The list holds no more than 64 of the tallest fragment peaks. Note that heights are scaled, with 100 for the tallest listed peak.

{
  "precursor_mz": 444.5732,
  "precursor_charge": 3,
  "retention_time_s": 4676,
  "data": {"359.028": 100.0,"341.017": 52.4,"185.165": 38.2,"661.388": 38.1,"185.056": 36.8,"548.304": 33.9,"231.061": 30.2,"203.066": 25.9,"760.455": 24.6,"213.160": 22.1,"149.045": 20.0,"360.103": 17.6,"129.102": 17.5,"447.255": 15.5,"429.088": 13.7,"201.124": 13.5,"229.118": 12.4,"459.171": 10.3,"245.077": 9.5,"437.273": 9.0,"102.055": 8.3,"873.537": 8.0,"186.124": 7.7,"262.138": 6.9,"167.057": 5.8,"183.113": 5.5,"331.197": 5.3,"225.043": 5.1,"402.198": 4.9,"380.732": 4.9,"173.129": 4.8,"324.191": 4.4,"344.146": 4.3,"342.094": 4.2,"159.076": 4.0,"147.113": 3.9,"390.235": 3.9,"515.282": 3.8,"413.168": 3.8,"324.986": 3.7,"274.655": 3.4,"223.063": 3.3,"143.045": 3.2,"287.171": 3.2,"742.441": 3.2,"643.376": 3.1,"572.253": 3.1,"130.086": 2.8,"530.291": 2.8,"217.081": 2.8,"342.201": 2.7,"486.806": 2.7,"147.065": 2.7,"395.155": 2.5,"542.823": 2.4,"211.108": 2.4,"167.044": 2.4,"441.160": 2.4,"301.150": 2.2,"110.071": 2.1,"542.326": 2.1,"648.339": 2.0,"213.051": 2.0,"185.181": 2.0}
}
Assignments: 147.113 (y1); 262.138 (y2); 390.235 (y3); 447.255 (y4); 548.304 (y5); 274.655 (y5 2+); 661.388 (y6); 331.197 (y6 2+); 760.455 (y7); 380.732 (y7 2+); 873.537 (y8); 437.273 (y8 2+); 486.806 (y9 2+); 231.061 (b2); 360.103 (b3); 459.171 (b4); 572.253 (b5); 129.102 (y1-H2O); 130.086 (y1-NH3); 530.291 (y5-H2O); 643.376 (y6-H2O); 742.441 (y7-H2O); 542.326 (y10-H2O 2+); 213.051 (b2-H2O); 342.094 (b3-H2O); 441.160 (b4-H2O); 203.066 (a2); 287.171 (internal TGK); 301.150 (internal GKD); 324.191 (internal EVI-H2O); 342.201 (internal EVI); 344.146 (internal DEV); 402.198 (internal TGKD); 102.055 (immonium E); 542.823 (y10-H2O 2+ 13C)
Likeliest peptide: DDEVIVLTGKDK (prob. 0.99)
Precursor error: -0.2 ppm
Bonds covered: 10 of 11
Observed mass: 1330.698 Da
Stretches of unproven order: none

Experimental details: Proteins were proteolysed with trypsin. Mass spectrometer: Q Exactive. Fragmentation method: HCD.